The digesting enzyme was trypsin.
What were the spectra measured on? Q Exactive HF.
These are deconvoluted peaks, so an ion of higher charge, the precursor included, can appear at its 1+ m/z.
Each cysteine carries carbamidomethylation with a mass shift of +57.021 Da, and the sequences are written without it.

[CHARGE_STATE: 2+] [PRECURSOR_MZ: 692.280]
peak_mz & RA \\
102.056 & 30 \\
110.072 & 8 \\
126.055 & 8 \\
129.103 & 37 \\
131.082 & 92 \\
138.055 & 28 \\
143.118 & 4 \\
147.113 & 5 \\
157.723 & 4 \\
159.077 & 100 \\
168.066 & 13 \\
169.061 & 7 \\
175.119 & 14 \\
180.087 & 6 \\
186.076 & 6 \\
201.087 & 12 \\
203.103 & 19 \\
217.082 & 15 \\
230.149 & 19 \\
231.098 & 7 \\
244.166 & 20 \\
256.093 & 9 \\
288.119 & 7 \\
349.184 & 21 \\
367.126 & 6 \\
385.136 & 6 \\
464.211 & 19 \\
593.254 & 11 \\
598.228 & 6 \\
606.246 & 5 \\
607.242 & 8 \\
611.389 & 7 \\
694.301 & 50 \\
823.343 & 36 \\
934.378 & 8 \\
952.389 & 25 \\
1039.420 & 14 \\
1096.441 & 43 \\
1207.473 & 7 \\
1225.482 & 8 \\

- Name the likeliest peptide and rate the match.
  1) SAEGSEETEDSSR, 99%

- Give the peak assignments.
  175.119 y(1), 349.184 y(3), 464.211 y(4), 593.254 y(5), 694.301 y(6), 823.343 y(7), 952.389 y(8), 1039.420 y(9), 1096.441 y(10), 1225.482 y(11), 159.077 b(2), 288.119 b(3), 934.378 y(8)-H2O, 1207.473 y(11)-H2O, 131.082 a(2), 201.087 internal AE, 203.103 internal ET-CO, 217.082 internal SE, 231.098 internal ET, 102.056 immonium E

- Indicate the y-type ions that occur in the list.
  y1, y3, y4, y5, y6, y7, y8, y9, y10 and y11.